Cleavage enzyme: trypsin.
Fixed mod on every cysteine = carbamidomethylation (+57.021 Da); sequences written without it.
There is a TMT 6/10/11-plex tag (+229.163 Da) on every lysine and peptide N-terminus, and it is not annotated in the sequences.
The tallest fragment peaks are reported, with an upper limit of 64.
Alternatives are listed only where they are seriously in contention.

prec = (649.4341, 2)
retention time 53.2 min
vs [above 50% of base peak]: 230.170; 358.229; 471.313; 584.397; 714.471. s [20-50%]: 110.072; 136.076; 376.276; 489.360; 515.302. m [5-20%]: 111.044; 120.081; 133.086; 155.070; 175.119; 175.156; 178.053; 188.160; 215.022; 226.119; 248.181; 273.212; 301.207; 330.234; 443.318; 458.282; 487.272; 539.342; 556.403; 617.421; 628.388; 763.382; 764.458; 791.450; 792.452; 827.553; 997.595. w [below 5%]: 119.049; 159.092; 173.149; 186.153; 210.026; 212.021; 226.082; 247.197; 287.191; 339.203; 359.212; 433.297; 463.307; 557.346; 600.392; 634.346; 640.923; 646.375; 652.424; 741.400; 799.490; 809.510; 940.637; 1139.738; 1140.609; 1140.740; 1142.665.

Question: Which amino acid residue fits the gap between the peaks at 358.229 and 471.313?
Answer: The match is leucine or isoleucine (L/I): gap 113.084, residue mass 113.084.

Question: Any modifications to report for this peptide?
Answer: No modification to report.

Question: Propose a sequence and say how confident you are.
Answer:
1) QLIPQLK | 98%

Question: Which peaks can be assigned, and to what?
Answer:
  376.276 y1
  489.360 y2
  617.421 y3
  714.471 y4
  827.553 y5
  940.637 y6
  358.229 b1
  471.313 b2
  584.397 b3
  809.510 b5
  600.392 y3-NH3
  330.234 a1
  443.318 a2
  556.403 a3
  640.923 precursor-NH3²⁺
  226.119 int(PQ)
  339.203 int(IPQ)
  230.170 tag ion

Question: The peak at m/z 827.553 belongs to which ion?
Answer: That's y5 at m/z 827.553, in other words the last 5 residues (IPQLK), charge 1+.

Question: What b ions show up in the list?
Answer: b1, b2, b3 and b5.